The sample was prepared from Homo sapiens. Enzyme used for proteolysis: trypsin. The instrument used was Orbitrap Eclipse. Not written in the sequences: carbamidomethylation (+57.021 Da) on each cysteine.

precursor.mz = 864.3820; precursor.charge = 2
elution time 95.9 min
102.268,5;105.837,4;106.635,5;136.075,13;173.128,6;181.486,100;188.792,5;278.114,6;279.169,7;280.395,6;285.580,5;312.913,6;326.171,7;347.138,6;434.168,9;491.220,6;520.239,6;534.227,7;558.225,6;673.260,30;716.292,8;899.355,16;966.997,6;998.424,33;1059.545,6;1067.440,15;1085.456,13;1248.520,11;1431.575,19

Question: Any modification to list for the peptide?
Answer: No.

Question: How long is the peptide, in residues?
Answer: 15 residues.

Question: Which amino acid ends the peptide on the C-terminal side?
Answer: Phenylalanine (F)

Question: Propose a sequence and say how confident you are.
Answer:
1. FSHDADPEVSYNSIF | firm

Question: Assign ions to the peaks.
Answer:
- 136.075: Y immonium
- 278.114: int YN
- 279.169: y2+
- 326.171: int PEV
- 534.227: b10-H2O++
- 673.260: b6+
- 716.292: b13-H2O++
- 899.355: b8+
- 998.424: b9+
- 1067.440: b10-H2O+
- 1085.456: b10+
- 1248.520: b11+
- 1431.575: b13-H2O+

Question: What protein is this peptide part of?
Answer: 26S proteasome non-ATPase regulatory subunit 2 (PSMD2, Q13200), residues 713 to 727.

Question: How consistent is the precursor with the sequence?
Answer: Calculation gives m/z 864.3810, hence an error of +1.1 ppm.

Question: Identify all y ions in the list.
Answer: y2.

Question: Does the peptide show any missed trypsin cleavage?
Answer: No missed sites.